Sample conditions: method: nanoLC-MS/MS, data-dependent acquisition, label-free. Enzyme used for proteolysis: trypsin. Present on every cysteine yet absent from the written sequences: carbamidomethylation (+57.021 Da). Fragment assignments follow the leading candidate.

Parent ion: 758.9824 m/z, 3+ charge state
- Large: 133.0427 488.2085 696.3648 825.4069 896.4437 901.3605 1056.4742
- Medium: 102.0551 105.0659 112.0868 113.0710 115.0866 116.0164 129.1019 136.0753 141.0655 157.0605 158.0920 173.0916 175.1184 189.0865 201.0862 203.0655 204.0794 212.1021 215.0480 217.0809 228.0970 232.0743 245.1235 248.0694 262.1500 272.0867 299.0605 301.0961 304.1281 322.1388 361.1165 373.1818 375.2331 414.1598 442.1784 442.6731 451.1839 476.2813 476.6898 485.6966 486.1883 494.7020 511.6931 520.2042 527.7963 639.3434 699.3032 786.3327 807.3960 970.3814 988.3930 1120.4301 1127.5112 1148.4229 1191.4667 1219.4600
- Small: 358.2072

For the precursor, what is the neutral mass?
Take the m/z, subtract 1.00728, multiply what remains by 3, and you get 2273.925 Da.

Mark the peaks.
102.0551 imm(E); 112.0868 imm(R-NH3); 133.0427 imm(C(cam)); 136.0753 imm(Y); 158.0920 y1-NH3; 173.0916 AE-CO internal; 175.1184 y1; 189.0865 a2; 201.0862 AE internal; 203.0655 SD internal; 204.0794 CA-CO internal; 212.1021 PN internal; 217.0809 b2; 232.0743 CA internal; 245.1235 y2-NH3; 248.0694 SC internal; 262.1500 y2; 304.1281 GYT-H2O internal; 322.1388 GYT internal; 358.2072 y3-NH3; 361.1165 CAE internal; 373.1818 b3; 375.2331 y3; 414.1598 DPNS internal; 442.1784 b8-H2O^2; 442.6731 b8-NH3^2; 451.1839 b8^2; 476.2813 y4; 485.6966 b9-H2O^2; 486.1883 b9-NH3^2; 488.2085 b4; 494.7020 b9^2; 639.3434 y5; 696.3648 y6; 699.3032 b6; 786.3327 b7; 807.3960 y7-H2O; 825.4069 y7; 896.4437 y8; 901.3605 b8; 970.3814 b9-H2O; 988.3930 b9; 1056.4742 y9; 1120.4301 a10; 1127.5112 y10; 1148.4229 b10; 1191.4667 a11; 1219.4600 b11

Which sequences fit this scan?
SERDPNSDSCACAEGYTLSR [99%]